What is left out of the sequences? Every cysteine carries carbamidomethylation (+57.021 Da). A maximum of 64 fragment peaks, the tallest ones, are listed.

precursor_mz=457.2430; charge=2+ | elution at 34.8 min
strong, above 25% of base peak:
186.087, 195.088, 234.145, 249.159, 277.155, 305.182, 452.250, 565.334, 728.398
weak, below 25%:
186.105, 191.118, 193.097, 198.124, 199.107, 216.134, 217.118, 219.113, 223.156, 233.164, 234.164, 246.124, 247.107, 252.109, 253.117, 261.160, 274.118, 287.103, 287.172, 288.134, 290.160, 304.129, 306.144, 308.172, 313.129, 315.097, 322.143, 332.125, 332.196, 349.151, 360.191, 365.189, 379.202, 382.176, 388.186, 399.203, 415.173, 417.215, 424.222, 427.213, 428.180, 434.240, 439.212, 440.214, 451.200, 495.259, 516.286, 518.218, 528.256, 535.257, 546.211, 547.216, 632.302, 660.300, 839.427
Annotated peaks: 234.145 y2 +SK; 305.182 y3 +A; 452.250 y4 +F; 565.334 y5 +I; 728.398 y6 +Y; 186.087 b2 +GQ; 349.151 b3 +Y; 216.134 y2-H2O; 217.118 y2-NH3; 287.172 y3-H2O; 434.240 y4-H2O; 839.427 y7-NH3; 332.125 b3-NH3; 191.118 int FA-CO; 219.113 int FA; 233.164 int IF-CO; 249.159 int YI-CO; 261.160 int IF; 277.155 int YI; 288.134 int FAS-H2O; 306.144 int FAS; 332.196 int IFA; 424.222 int YIF; 495.259 int YIFA
Candidates, best first:
1. GQYIFASK (0.99)
Elemental formula: C43H64N10O12; Precursor error: +1.0 ppm; Bond coverage: 5 of 7; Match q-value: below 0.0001; Neutral mass: 912.471 Da

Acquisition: The sample derives from Leishmania mexicana MHOM/GT/2001/U1103. Sample details: strain: MHOM/GT/2001/U1103 Cas9 T7; material: flagellar skeletons (axonemes) of promastigotes; genotype: parental (Cas9 T7); extract: detergent- and salt-insoluble flagellar skeleton fraction. Proteins were subjected to digestion with trypsin. Instrument: Q Exactive, HCD.